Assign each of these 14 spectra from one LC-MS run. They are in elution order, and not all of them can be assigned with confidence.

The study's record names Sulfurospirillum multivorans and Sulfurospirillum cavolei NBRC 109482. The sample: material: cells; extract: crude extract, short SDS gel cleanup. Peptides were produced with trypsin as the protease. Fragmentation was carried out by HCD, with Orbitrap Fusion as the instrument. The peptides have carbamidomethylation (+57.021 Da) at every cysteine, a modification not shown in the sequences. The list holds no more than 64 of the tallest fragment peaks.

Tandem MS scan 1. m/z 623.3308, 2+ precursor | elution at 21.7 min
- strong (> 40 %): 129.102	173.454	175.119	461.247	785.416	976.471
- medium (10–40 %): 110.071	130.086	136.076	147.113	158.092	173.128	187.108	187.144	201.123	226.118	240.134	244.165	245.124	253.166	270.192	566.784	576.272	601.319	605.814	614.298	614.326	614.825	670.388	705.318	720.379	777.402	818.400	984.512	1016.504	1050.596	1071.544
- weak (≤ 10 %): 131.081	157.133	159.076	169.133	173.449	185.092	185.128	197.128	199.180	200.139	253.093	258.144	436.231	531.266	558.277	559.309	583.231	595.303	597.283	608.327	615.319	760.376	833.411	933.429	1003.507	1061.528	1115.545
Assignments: int(GT-CO) (131.08), y1-NH3 (158.09), int(GT) (159.08), y1 (175.12), y2-NH3 (245.12), b2-NH3 (253.17), b2 (270.19), y4 (461.25), y10-NH3 2+ (558.28), y10 2+ (566.78), y5 (576.27), parent-H2O 2+ (614.33), parent-H2O 2+ iso1 (614.83), b6 (670.39), y6 (705.32), b7 (785.42), y7 (818.40), y9 (976.47), b9 (984.51), b10 (1071.54), y10-NH3 (1115.55)
Putative IDs: {"IRGTLEDAQSR": "99%"}
Error: -0.2 ppm
Share of listed intensity explained: 48%
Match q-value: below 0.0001
From protein: ABC-type tungstate transport system, ATP-binding protein (SMUL_2863, A0AA86E0S2)
Organism: Sulfurospirillum multivorans
Precursor neutral mass: 1244.647 Da
Residues the ladder does not order: G3-T4, A8-Q9

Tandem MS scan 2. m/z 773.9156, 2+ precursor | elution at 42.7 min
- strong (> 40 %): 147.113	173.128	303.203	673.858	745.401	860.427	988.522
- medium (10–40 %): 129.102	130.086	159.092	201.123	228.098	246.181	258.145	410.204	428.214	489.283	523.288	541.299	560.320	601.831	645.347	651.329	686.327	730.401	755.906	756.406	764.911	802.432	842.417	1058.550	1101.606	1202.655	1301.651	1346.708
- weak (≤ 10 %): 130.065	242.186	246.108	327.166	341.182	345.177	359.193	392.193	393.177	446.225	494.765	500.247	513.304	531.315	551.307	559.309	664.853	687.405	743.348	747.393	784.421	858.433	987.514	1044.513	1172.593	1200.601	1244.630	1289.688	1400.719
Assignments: y1-H2O (129.10), y1-NH3 (130.09), y1 (147.11), immonium W (159.09), a2 (173.13), b2 (201.12), int(GST-H2O) (228.10), int(LK) (242.19), int(GST) (246.11), y2 (246.18), b3 (258.15), y3 (303.20), b4-H2O (327.17), b4 (345.18), int(LGST) (359.19), b5-H2O (428.21), b5 (446.23), y4 (489.28), y9 2+ (494.77), a6 (531.32), b6-H2O (541.30), y10 2+ (551.31), b6 (559.31), y5 (560.32), y11 2+ (601.83), y12 2+ (645.35), b13 2+ (651.33), y13-H2O 2+ (664.85), y13 2+ (673.86), b7 (687.41), y14 2+ (730.40), y7 (745.40), parent-H2O 2+ (764.91), b8-H2O (784.42), b8 (802.43), y8 (860.43), b10 (987.51), y9 (988.52), b11 (1058.55), y10 (1101.61), y11 (1202.66), b12 (1244.63), y12 (1289.69), b13 (1301.65), y13 (1346.71), b14 (1400.72)
Putative IDs: {"SLGSTLKDGQAWGVK": "99%"}
Error: +1.0 ppm
Share of listed intensity explained: 87%
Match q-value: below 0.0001
From protein: Porin (SMUL_3013, A0AA86DZD5)
Organism: Sulfurospirillum multivorans
Precursor neutral mass: 1545.817 Da
Residues the ladder does not order: G9-Q10

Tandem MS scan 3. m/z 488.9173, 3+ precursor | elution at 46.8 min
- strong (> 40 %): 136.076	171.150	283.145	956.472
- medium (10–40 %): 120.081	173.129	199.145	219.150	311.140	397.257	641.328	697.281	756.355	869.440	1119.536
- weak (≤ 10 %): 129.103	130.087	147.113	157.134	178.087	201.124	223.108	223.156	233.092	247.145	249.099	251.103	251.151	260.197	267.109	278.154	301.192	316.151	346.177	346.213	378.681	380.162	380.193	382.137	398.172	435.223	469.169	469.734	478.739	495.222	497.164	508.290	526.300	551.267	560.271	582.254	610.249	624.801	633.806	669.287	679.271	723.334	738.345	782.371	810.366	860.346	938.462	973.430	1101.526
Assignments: immonium F (120.08), y1-H2O (129.10), y1-NH3 (130.09), immonium Y (136.08), y1 (147.11), a2 (171.15), int(SL-CO) (173.13), b2 (199.15), int(SL) (201.12), int(VF-CO) (219.15), int(YS-CO) (223.11), int(HI-CO) (223.16), int(YS-H2O) (233.09), int(VF) (247.15), int(EH-H2O) (249.10), int(YS) (251.10), int(HI) (251.15), y2 (260.20), int(EH) (267.11), int(FY-CO) (283.15), int(FY) (311.14), int(SLD) (316.15), b3 (346.21), y6 2+ (378.68), int(FYS-H2O) (380.16), int(EHI) (380.19), int(DEH) (382.14), y3 (397.26), int(FYS) (398.17), y7 2+ (435.22), y8-H2O 2+ (469.73), y8 2+ (478.74), int(DEHI) (495.22), int(DDEH) (497.16), y4-H2O (508.29), y4 (526.30), y9-H2O 2+ (551.27), y9 2+ (560.27), y10-H2O 2+ (624.80), y10 2+ (633.81), y5 (641.33), y6-H2O (738.35), y6 (756.36), y7 (869.44), y8-H2O (938.46), y8 (956.47), y9-H2O (1101.53), y9 (1119.54)
Putative IDs: {"VVFYSLDDEHIK": "99%"}
Error: +0.3 ppm
Share of listed intensity explained: 91%
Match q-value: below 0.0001
From protein: Heavy metal efflux system accessory protein (SMUL_1017, A0AA86AMQ6)
Organism: Sulfurospirillum multivorans
Precursor neutral mass: 1463.730 Da
Residues the ladder does not order: none

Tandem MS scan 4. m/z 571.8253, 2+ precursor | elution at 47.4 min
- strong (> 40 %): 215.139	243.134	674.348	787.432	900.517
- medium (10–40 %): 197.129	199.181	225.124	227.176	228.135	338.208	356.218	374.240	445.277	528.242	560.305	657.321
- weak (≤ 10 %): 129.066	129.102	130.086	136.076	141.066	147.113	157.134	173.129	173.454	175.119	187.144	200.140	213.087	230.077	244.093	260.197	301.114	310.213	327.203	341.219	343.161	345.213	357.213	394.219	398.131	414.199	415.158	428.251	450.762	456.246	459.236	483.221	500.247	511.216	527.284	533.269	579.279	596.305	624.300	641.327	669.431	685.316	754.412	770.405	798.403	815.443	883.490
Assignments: y1-H2O (129.10), y1-NH3 (130.09), y1 (147.11), int(LL-CO) (199.18), int(LN-CO) (200.14), a2 (215.14), b2-H2O (225.12), int(LL) (227.18), int(LN) (228.14), int(ND) (230.08), b2 (243.13), y2 (260.20), int(NDA) (301.11), b3-H2O (338.21), int(LLN) (341.22), int(LND) (343.16), b3 (356.22), y3-NH3 (357.21), y3 (374.24), y7 2+ (394.22), int(LNDA) (414.20), int(NDAN) (415.16), y4-NH3 (428.25), y4 (445.28), y8 2+ (450.76), int(LLND) (456.25), y5 (560.31), y6-NH3 (657.32), y6 (674.35), y7-NH3 (770.41), y7 (787.43), y8-NH3 (883.49), y8 (900.52)
Putative IDs: {"ELLLNDANLK": "99%"}
Error: +1.5 ppm
Share of listed intensity explained: 85%
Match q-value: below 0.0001
From protein: HdrB-like C-terminal domain-containing protein (SMUL_1335, A0AA86ANA6)
Organism: Sulfurospirillum multivorans
Precursor neutral mass: 1141.636 Da
Residues the ladder does not order: E1-L2

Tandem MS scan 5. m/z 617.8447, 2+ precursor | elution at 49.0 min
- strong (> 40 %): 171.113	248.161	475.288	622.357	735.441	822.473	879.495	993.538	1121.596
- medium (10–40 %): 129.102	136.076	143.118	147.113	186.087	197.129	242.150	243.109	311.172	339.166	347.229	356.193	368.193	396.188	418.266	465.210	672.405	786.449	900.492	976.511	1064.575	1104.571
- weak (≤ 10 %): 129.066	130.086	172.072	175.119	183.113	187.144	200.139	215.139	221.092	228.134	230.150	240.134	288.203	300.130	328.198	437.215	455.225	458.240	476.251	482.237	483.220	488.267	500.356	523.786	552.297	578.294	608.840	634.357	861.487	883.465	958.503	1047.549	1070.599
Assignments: int(GA) (129.07), y1-H2O (129.10), y1-NH3 (130.09), a2 (143.12), y1 (147.11), b2 (171.11), int(NG) (172.07), int(AN) (186.09), int(GAV) (228.13), y2-H2O (230.15), b3 (242.15), int(GAN) (243.11), y2 (248.16), int(GANG) (300.13), a4 (328.20), b4-NH3 (339.17), y3 (347.23), b4 (356.19), b5-NH3 (396.19), y4 (418.27), y5 (475.29), b6-H2O (482.24), b6-NH3 (483.22), y10-H2O 2+ (488.27), y11-H2O 2+ (523.79), y12-H2O 2+ (552.30), parent-H2O 2+ (608.84), y6 (622.36), y7 (735.44), y8 (822.47), y9-H2O (861.49), y9 (879.50), y10-NH3 (976.51), y10 (993.54), y11-NH3 (1047.55), y11 (1064.58), y12-NH3 (1104.57), y12 (1121.60)
Putative IDs: {"LGANGSLFGAVTK": "99%"}
Error: +2.5 ppm
Share of listed intensity explained: 79%
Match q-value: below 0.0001
Precursor neutral mass: 1233.675 Da
Residues the ladder does not order: none

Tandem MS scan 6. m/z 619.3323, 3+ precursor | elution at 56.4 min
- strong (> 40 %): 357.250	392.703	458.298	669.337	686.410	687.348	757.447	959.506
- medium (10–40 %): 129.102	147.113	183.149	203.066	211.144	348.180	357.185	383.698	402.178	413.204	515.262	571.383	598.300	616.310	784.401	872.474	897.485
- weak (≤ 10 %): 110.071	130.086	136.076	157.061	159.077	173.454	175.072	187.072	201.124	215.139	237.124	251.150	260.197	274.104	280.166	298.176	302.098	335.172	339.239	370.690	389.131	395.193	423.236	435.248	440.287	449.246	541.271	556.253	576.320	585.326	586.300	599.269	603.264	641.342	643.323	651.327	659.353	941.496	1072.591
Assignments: immonium H (110.07), y1-H2O (129.10), y1-NH3 (130.09), immonium Y (136.08), y1 (147.11), int(DA-CO) (159.08), int(SD-CO) (175.07), int(PL-CO) (183.15), int(DA) (187.07), int(LS) (201.12), int(SD) (203.07), int(PL) (211.14), int(LT) (215.14), a2 (237.12), int(HL) (251.15), y2 (260.20), int(SDA) (274.10), int(PLS-H2O) (280.17), int(PLS) (298.18), int(DAD) (302.10), b6-H2O 2+ (335.17), y3-H2O (339.24), y3 (357.25), b7-H2O 2+ (383.70), int(SDAD) (389.13), b7 2+ (392.70), b3 (402.18), int(PLSD) (413.20), int(HLTA) (423.24), y4-H2O (440.29), b8 2+ (449.25), y4 (458.30), b4 (515.26), b10-H2O 2+ (541.27), y5 (571.38), y11-H2O 2+ (576.32), y11 2+ (585.33), b5-H2O (598.30), int(PLSDAD) (599.27), b5 (616.31), a6 (659.35), b6-H2O (669.34), y6 (686.41), b6 (687.35), y7 (757.45), b7 (784.40), y8 (872.47), b8 (897.49), y9-H2O (941.50), y9 (959.51), y10 (1072.59)
Putative IDs: {"TYHLTAPLSDADITPLK": "99%"}
Error: +1.3 ppm
Share of listed intensity explained: 92%
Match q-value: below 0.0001
From protein: Fumarate hydratase / tartrate dehydratase class I, beta subunit (SMUL_1679, A0AA86ALL9)
Organism: Sulfurospirillum multivorans
Precursor neutral mass: 1854.975 Da
Residues the ladder does not order: T1-H3

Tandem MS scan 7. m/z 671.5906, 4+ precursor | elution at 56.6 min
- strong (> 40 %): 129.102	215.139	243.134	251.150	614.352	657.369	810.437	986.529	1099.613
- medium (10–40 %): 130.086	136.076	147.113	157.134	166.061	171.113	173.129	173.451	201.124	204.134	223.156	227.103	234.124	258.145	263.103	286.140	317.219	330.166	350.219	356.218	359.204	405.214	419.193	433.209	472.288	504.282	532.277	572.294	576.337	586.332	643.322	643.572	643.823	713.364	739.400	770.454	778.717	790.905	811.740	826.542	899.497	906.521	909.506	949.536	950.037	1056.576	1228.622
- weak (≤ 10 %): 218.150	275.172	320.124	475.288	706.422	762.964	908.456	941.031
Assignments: y1-H2O (129.10), y1-NH3 (130.09), y1 (147.11), a2 (223.16), b2 (251.15), y2-NH3 (258.15), y2 (275.17), b3 (350.22), y5 (614.35), y21 4+ (643.32), y21 4+ iso1 (643.57), y21 4+ iso2 (643.82), b6 (713.36), y19 3+ (778.72), y13 2+ (790.91), y20 3+ (811.74), y7 (908.46)
Putative IDs: {"LHVTFDFDKSTVKQEFM[Oxidation]PEIQK": "90%"}
Error: -1.1 ppm
Share of listed intensity explained: 29%
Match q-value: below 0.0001
From protein: Outer membrane peptidoglycan-binding protein (SMUL_2633, A0AA86ANZ5)
Organism: Sulfurospirillum multivorans
Precursor neutral mass: 2682.333 Da
Residues the ladder does not order: T4-D6, F7-K9, S10-E15, F16-M17, P18-I20

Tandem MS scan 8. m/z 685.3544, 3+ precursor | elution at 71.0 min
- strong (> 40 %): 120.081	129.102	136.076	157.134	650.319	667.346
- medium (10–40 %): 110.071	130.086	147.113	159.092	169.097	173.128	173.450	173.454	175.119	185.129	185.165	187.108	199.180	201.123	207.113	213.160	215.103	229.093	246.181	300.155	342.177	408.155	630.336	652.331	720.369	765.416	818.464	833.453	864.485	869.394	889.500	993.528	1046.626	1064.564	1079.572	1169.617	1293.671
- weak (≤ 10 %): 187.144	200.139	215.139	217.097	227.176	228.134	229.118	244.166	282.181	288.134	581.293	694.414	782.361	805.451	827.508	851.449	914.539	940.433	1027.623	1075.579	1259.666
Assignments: immonium H (110.07), immonium F (120.08), y1 (175.12), b7 (720.37), y8 (782.36), b8 (833.45), y9 (869.39), y10 (940.43)
Putative IDs: {"HGIDSPLIPAIASGFGSGMAR": "85%", "none of these": "15%"}
Error: -0.1 ppm
Share of listed intensity explained: 11%
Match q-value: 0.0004
From protein: C_GCAxxG_C_C family protein (SMUL_3102, A0AA86DZF7)
Organism: Sulfurospirillum multivorans
Precursor neutral mass: 2053.041 Da
Residues the ladder does not order: H1-L7, P9-I11, G14-A20

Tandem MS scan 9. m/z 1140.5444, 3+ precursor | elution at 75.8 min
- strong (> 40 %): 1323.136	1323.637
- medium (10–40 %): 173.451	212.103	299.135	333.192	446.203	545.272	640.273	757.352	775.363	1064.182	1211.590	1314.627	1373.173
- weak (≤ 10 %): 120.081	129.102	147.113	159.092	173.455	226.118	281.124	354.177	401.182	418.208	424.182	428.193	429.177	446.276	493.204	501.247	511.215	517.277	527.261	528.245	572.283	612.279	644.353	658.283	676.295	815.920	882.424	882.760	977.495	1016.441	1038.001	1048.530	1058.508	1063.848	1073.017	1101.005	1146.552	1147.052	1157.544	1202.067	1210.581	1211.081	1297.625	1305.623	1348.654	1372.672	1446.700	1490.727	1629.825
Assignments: immonium F (120.08), y1-H2O (129.10), y1 (147.11), immonium W (159.09), int(PNS-H2O) (281.12), int(PNS) (299.14), y2 (333.19), int(PQQ) (354.18), b4-H2O (424.18), int(PNSF) (446.20), y3 (446.28), int(PQQF) (501.25), b5-H2O (511.22), int(PNSFV) (545.27), int(PQQFA) (572.28), b6-H2O (658.28), b6 (676.30), b7-H2O (757.35), b7 (775.36), y8 (977.50), y9 (1048.53), y28 3+ (1063.85), y28 3+ iso1 (1064.18), y19 2+ (1073.02), y20 2+ (1146.55), y20 2+ iso1 (1147.05), y21-NH3 2+ (1202.07), y21 2+ (1210.58), y21 2+ iso1 (1211.08), y10 (1211.59), y11 (1348.65), y24 2+ (1372.67), y24 2+ iso1 (1373.17), y14 (1629.83)
Putative IDs: {"ETPNSFVPQQFANESNPAIHYATTAEEIWK": "90%"}
Error: +0.2 ppm
Share of listed intensity explained: 43%
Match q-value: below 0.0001
From protein: Cysteine synthase (cysK, A0AA86E2W3)
Organism: Sulfurospirillum multivorans
Precursor neutral mass: 3418.611 Da
Residues the ladder does not order: E1-T2, P3-F6, P8-Q9, A12-N16, P17-I19, T23-E27

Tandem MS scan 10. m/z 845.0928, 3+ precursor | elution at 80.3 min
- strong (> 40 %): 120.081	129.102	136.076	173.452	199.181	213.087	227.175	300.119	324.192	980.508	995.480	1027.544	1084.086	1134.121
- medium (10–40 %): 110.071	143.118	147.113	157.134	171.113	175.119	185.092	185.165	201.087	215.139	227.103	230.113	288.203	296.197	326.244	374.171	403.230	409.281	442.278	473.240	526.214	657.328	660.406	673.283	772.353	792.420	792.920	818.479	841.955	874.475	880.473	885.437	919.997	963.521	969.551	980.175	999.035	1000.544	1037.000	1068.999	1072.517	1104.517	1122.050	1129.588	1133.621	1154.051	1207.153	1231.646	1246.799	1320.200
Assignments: y1-H2O (129.10), immonium Y (136.08), y1 (147.11), a2 (199.18), b2 (227.18), b3 (326.24), y5 (657.33), y6 (772.35), y7 (885.44), y17 2+ (995.48), y18-CH4SO 2+ (1037.00), y18 2+ (1069.00), y19-CH4SO 2+ (1072.52), y19 2+ (1104.52), y20-CH4SO 2+ (1122.05), y20 2+ (1154.05)
Putative IDs: {"IIVAM[Oxidation]GSVTECLKETIDYLM[Oxidation]SK": "90%"}
Error: +1.6 ppm
Share of listed intensity explained: 31%
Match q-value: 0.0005
From protein: Pyruvate-ferredoxin/flavodoxin oxidoreductase (por, A0AA86AQI5)
Organism: Sulfurospirillum multivorans
Precursor neutral mass: 2532.257 Da
Residues the ladder does not order: G6-T15, Y18-S21

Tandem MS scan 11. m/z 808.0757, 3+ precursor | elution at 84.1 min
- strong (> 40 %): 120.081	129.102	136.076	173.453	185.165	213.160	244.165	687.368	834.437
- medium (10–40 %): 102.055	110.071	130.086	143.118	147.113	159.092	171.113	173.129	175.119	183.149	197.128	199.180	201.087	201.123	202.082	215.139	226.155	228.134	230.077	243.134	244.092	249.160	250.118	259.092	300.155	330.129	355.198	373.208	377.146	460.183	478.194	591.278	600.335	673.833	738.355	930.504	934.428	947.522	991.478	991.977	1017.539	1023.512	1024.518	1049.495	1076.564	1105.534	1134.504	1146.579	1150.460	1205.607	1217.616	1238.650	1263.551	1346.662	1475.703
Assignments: immonium E (102.06), immonium F (120.08), y1-H2O (129.10), y1-NH3 (130.09), y1 (147.11), a2 (185.17), int(EA) (201.09), int(SN) (202.08), b2 (213.16), int(EI-CO) (215.14), y2-H2O (226.16), int(NI) (228.13), int(EI) (243.13), y2 (244.17), int(EE) (259.09), int(EAE) (330.13), y3-H2O (355.20), y3 (373.21), y5 (600.34), b12 2+ (673.83), y6 (687.37), b13 2+ (738.36), y7 (834.44), b8 (930.50), y8 (947.52), y17 2+ (991.48), y17 2+ iso1 (991.98), b9 (1017.54), y9 (1076.56), y19 2+ (1105.53), b10 (1146.58), y10 (1205.61), b11 (1217.62), b12 (1346.66), b13 (1475.70)
Putative IDs: {"VLIDFRDASEAEEIFSNIEPK": "99%"}
Error: -0.5 ppm
Share of listed intensity explained: 67%
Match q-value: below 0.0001
From protein: tRNA (guanine-N(7)-)-methyltransferase (trmB, A0AA86DXJ1)
Organism: Sulfurospirillum multivorans
Precursor neutral mass: 2421.205 Da
Residues the ladder does not order: V1-L2, I3-D4, F5-A8, N17-I18

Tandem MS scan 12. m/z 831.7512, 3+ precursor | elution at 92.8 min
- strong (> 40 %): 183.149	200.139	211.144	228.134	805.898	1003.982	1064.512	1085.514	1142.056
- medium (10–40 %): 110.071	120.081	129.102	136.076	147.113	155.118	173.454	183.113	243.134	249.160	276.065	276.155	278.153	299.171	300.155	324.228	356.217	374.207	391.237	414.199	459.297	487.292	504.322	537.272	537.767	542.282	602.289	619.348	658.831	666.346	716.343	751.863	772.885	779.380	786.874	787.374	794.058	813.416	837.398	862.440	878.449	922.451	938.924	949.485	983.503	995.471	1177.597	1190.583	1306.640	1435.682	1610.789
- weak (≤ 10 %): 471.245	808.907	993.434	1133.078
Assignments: immonium H (110.07), y1-H2O (129.10), immonium Y (136.08), y1 (147.11), a2 (183.15), b2 (211.14), int(EI) (243.13), int(CD) (276.07), y2 (278.15), int(IDA) (300.16), b3 (324.23), y3-NH3 (374.21), y3 (391.24), a4 (459.30), b4 (487.29), y4 (504.32), int(PLYY) (537.27), y5 (619.35), b11 2+ (658.83), b13 2+ (772.89), y6 (779.38), y13 2+ (786.87), y13 2+ iso1 (787.37), y20 3+ (794.06), y14 2+ (837.40), y7 (878.45), y16 2+ (922.45), y8 (949.49), b17 2+ (995.47), y17 2+ (1003.98), y9 (1064.51), y18 2+ (1085.51), y19 2+ (1142.06), y10 (1177.60), y20 2+ (1190.58), y11 (1306.64), y12 (1435.68)
Putative IDs: {"LPLYYGITHEEIDAVCDILMK": "99%"}
Error: -0.5 ppm
Share of listed intensity explained: 67%
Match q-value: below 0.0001
From protein: Lipopolysaccharide biosynthesis protein RffA (rffA, A0AA86DYR3)
Organism: Sulfurospirillum multivorans
Precursor neutral mass: 2492.232 Da
Residues the ladder does not order: G6-I7

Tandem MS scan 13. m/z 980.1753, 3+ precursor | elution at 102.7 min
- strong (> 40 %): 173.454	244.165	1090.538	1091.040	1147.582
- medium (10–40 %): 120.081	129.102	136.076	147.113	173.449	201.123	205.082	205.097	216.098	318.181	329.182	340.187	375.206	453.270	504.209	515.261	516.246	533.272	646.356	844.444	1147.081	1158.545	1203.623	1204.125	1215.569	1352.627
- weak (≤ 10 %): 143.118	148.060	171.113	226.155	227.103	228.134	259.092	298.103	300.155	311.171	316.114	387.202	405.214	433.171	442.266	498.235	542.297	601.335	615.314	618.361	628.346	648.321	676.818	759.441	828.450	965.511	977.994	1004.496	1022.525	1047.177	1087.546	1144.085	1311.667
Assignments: immonium F (120.08), y1-H2O (129.10), int(GL-CO) (143.12), y1 (147.11), int(GL) (171.11), int(LS) (201.12), b2 (205.10), int(SQ) (216.10), y2-H2O (226.16), int(PE) (227.10), y2 (244.17), int(LSQ-H2O) (311.17), b3 (318.18), int(LSQ) (329.18), int(LPE) (340.19), y3 (375.21), b4-H2O (387.20), b4 (405.21), int(LSQI) (442.27), int(ILPE) (453.27), b5-H2O (515.26), b5-NH3 (516.25), b5 (533.27), a6 (618.36), b6-H2O (628.35), b6 (646.36), y5 (648.32), y12 2+ (676.82), b7 (759.44), y7 (844.44), y19 2+ (1090.54), y19 2+ iso1 (1091.04), y20 2+ (1147.08), y20 2+ iso1 (1147.58), y10 (1158.55), y21 2+ (1203.62), y21 2+ iso1 (1204.13), y11 (1215.57), y12 (1352.63)
Putative IDs: {"FGLSQILPELIEFVHGPGCPVCIMPK": "99%"}
Error: +2.9 ppm
Share of listed intensity explained: 74%
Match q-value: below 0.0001
From protein: NiFe hydrogenase metallocenter assembly protein HypD (hypD, A0AA86AL46)
Organism: Sulfurospirillum multivorans
Precursor neutral mass: 2937.504 Da
Residues the ladder does not order: F1-G2, P8-V14, P17-C19, P20-V21, C22-I23

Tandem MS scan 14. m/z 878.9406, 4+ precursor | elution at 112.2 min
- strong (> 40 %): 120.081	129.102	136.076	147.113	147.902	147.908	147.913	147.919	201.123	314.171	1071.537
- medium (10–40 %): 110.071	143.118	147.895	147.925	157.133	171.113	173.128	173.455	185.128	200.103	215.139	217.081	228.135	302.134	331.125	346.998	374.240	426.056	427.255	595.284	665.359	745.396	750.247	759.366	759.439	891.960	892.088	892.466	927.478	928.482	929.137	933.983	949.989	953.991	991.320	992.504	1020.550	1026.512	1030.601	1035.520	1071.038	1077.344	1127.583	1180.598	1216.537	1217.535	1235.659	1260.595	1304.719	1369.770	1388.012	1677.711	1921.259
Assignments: immonium F (120.08), y1-H2O (129.10), y1 (147.11), y4 (374.24), b7 (759.37), y17 2+ (891.96), y17 2+ iso1 (892.47), y18 2+ (927.48), y20-H2O 2+ (1026.51), y20 2+ (1035.52), y21 2+ (1071.04), y12-NH3 (1071.54), y22 2+ (1127.58)
Putative IDs: {"KAEEMGIDVSGAALASEAFFPFRDSIDAAAAAGVK": "60%", "none of these": "40%"}
Precursor neutral mass: 3511.733 Da